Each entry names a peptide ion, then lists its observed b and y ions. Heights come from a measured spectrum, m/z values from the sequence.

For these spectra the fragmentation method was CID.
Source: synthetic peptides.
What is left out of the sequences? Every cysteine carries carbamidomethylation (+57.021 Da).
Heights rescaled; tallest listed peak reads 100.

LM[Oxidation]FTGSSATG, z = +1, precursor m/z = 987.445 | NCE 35
408.195 / 4 = b3+
479.210 / 5 = y6+
509.243 / 13 = b4+
566.264 / 13 = b5+
580.257 / 31 = y7+
653.296 / 20 = b6+
727.326 / 75 = y8+
740.328 / 27 = b7+
811.365 / 93 = b8+
874.361 / 4 = y9+
912.413 / 100 = b9+

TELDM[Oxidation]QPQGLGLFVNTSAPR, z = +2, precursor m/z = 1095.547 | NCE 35
343.209 / 1 = y3+
430.241 / 4 = y4+
459.209 / 1 = b4+
531.289 / 8 = y5+
587.833 / 4 = y11++
645.331 / 37 = y6+
728.899 / 2 = y14++
734.303 / 13 = b6+
744.400 / 28 = y7+
831.355 / 2 = b7+
866.446 / 12 = y16++
891.468 / 44 = y8+
959.414 / 12 = b8+
980.501 / 18 = y18++
1004.552 / 10 = y9+
1016.435 / 2 = b9+
1045.023 / 6 = y19++
1061.574 / 100 = y10+
1129.519 / 37 = b10+
1174.658 / 1 = y11+
1186.541 / 1 = b11+
1231.679 / 38 = y12+
1299.625 / 19 = b12+
1446.693 / 24 = b13+
1456.791 / 93 = y14+
1545.762 / 18 = b14+
1584.849 / 3 = y15+
1659.805 / 8 = b15+
1731.885 / 2 = y16+
1760.852 / 6 = b16+
1846.912 / 1 = y17+
1847.884 / 4 = b17+
1918.922 / 10 = b18+

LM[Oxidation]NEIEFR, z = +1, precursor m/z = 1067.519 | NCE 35
322.187 / 80 = y2+
451.230 / 5 = y3+
504.212 / 6 = b4+
564.314 / 100 = y4+
617.296 / 9 = b5+
693.357 / 13 = y5+
746.339 / 6 = b6+
807.400 / 50 = y6+
893.407 / 25 = b7+
954.435 / 8 = y7+

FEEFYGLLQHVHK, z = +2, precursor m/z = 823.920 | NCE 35
277.118 / 17 = b2+
284.172 / 12 = y2+
383.240 / 8 = y3+
406.161 / 22 = b3+
466.277 / 3 = y8++
520.299 / 29 = y4+
547.809 / 4 = y9++
553.229 / 11 = b4+
621.343 / 21 = y10++
632.803 / 11 = b10++
648.358 / 30 = y5+
685.864 / 40 = y11++
716.293 / 7 = b5+
750.867 / 62 = b12++
761.442 / 58 = y6+
773.314 / 5 = b6+
874.526 / 16 = y7+
886.398 / 14 = b7+
931.547 / 100 = y8+
999.482 / 13 = b8+
1094.611 / 57 = y9+
1127.541 / 9 = b9+
1241.679 / 16 = y10+
1264.600 / 16 = b10+
1363.668 / 39 = b11+
1370.722 / 8 = y11+
1500.727 / 10 = b12+

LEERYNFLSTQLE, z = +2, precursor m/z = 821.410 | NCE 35
261.145 / 6 = y2+
372.177 / 3 = b3+
389.203 / 6 = y3+
490.251 / 8 = y4+
528.278 / 5 = b4+
533.272 / 2 = b8++
577.283 / 25 = y5+
627.312 / 4 = b10++
635.825 / 4 = y10++
690.367 / 21 = y6+
691.341 / 43 = b5+
700.346 / 4 = y11++
747.883 / 100 = b12++
805.384 / 15 = b6+
837.435 / 9 = y7+
951.478 / 4 = y8+
952.452 / 37 = b7+
1065.536 / 99 = b8+
1114.542 / 3 = y9+
1152.568 / 36 = b9+
1253.616 / 21 = b10+
1270.643 / 1 = y10+
1381.675 / 25 = b11+
1399.685 / 2 = y11+

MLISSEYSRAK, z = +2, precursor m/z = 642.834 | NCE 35
218.150 / 4 = y2+
245.132 / 33 = b2+
358.216 / 19 = b3+
374.251 / 9 = y3+
377.198 / 2 = y6++
420.714 / 8 = y7++
445.248 / 6 = b4+
461.283 / 12 = y4+
464.230 / 16 = y8++
520.772 / 93 = y9++
532.280 / 2 = b5+
534.263 / 2 = b9++
569.782 / 2 = b10++
577.314 / 26 = y10++
624.346 / 65 = y5+
661.323 / 2 = b6+
753.389 / 21 = y6+
824.386 / 3 = b7+
840.421 / 38 = y7+
911.418 / 3 = b8+
927.453 / 100 = y8+
1040.537 / 40 = y9+
1067.519 / 10 = b9+
1138.556 / 15 = b10+
1153.621 / 3 = y10+

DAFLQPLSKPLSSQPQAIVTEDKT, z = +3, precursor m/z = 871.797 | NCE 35
334.140 / 4 = b3+
363.187 / 2 = y3+
447.224 / 8 = b4+
492.230 / 2 = y4+
551.293 / 13 = y10++
575.282 / 14 = b5+
593.278 / 10 = y5+
649.361 / 4 = b12++
658.838 / 2 = y12++
672.335 / 1 = b6+
692.346 / 12 = y6+
702.354 / 2 = y13++
756.906 / 11 = b14++
758.896 / 1 = y14++
785.419 / 3 = b7+
805.430 / 7 = y7+
807.423 / 7 = y15++
904.981 / 5 = b17++
914.986 / 4 = y17++
961.523 / 12 = b18++
971.528 / 1 = y18++
1000.546 / 3 = b9+
1004.526 / 2 = y9+
1011.057 / 22 = b19++
1020.055 / 100 = y19++
1061.581 / 5 = b20++
1084.084 / 8 = y20++
1101.579 / 36 = y10+
1126.102 / 4 = b21++
1140.626 / 10 = y21++
1183.616 / 6 = b22++
1210.683 / 3 = b11+
1214.160 / 2 = y22++
1229.637 / 2 = y11+
1247.663 / 2 = b23++
1297.715 / 1 = b12+
1512.806 / 5 = b14+

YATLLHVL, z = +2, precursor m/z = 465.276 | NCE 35
231.170 / 4 = y2+
235.108 / 43 = b2+
297.702 / 1 = y5++
336.155 / 14 = b3+
348.226 / 4 = y6++
350.195 / 3 = b6++
368.229 / 11 = y3+
399.729 / 13 = b7++
449.239 / 6 = b4+
481.313 / 24 = y4+
562.324 / 4 = b5+
594.397 / 19 = y5+
695.445 / 100 = y6+
699.382 / 6 = b6+
766.482 / 7 = y7+
798.451 / 7 = b7+

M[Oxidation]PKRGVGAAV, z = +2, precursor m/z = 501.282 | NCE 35
189.123 / 10 = y2+
317.182 / 10 = y4+
343.194 / 15 = b6++
373.190 / 5 = b3+
379.238 / 95 = y8++
407.224 / 55 = b8++
427.764 / 20 = y9++
442.742 / 100 = b9++
473.272 / 30 = y6+
529.292 / 35 = b4+
586.313 / 5 = b5+
629.373 / 35 = y7+
685.381 / 20 = b6+
757.468 / 30 = y8+
813.440 / 10 = b8+
854.521 / 5 = y9+
884.477 / 15 = b9+

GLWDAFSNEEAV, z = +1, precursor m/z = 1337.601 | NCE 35
648.284 / 3 = y6+
690.325 / 16 = b6+
777.357 / 13 = b7+
795.352 / 11 = y7+
866.389 / 7 = y8+
891.400 / 4 = b8+
981.416 / 3 = y9+
1020.442 / 38 = b9+
1149.485 / 66 = b10+
1167.495 / 21 = y10+
1220.522 / 100 = b11+

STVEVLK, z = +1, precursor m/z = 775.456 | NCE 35
260.197 / 20 = y2+
288.155 / 9 = b3+
359.265 / 47 = y3+
417.198 / 93 = b4+
488.308 / 65 = y4+
516.266 / 100 = b5+
587.376 / 25 = y5+
629.350 / 27 = b6+
688.424 / 2 = y6+

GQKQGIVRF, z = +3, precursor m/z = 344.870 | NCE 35
166.086 / 3 = y1+
186.087 / 10 = b2+
211.132 / 7 = y3++
221.624 / 2 = b4++
250.135 / 1 = b5++
267.674 / 6 = y4++
296.184 / 3 = y5++
306.677 / 14 = b6++
314.182 / 4 = b3+
322.187 / 9 = y2+
356.211 / 1 = b7++
360.214 / 2 = y6++
421.256 / 100 = y3+
424.261 / 79 = y7++
434.262 / 6 = b8++
442.241 / 3 = b4+
488.290 / 2 = y8++
499.262 / 3 = b5+
534.340 / 3 = y4+
591.361 / 4 = y5+
612.346 / 1 = b6+